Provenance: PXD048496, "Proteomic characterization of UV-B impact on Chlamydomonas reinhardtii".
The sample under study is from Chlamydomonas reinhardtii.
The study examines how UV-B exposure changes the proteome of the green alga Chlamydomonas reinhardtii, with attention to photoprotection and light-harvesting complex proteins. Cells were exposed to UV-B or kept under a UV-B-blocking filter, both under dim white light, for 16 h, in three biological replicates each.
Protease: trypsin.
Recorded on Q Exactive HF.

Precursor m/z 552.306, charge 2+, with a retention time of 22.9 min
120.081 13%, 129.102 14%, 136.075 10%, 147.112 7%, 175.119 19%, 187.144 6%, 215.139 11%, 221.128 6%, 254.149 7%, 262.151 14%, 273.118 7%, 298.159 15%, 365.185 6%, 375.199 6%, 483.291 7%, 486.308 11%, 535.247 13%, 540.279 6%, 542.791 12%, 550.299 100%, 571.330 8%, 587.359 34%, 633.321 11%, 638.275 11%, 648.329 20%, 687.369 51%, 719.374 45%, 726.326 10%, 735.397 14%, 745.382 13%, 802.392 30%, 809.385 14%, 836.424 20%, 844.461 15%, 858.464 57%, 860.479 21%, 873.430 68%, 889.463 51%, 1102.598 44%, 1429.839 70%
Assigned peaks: 175.119 y1; 262.151 y2; 535.247 y5; 648.329 y6; 719.374 y7; 215.139 b2; 254.149 b3-H2O; 187.144 a2
Peptide call: LTGLALSADSR (very high)
Molecular formula: C46H82N14O17 | Matched intensity: 15% | Bonds covered: 6 of 10 | Protein: Small-subunit processome Utp21 domain-containing protein (CHLRE_10g466250v5, A0A2K3DCA0) | Residues: 640-650 | Neutral mass: 1102.597 Da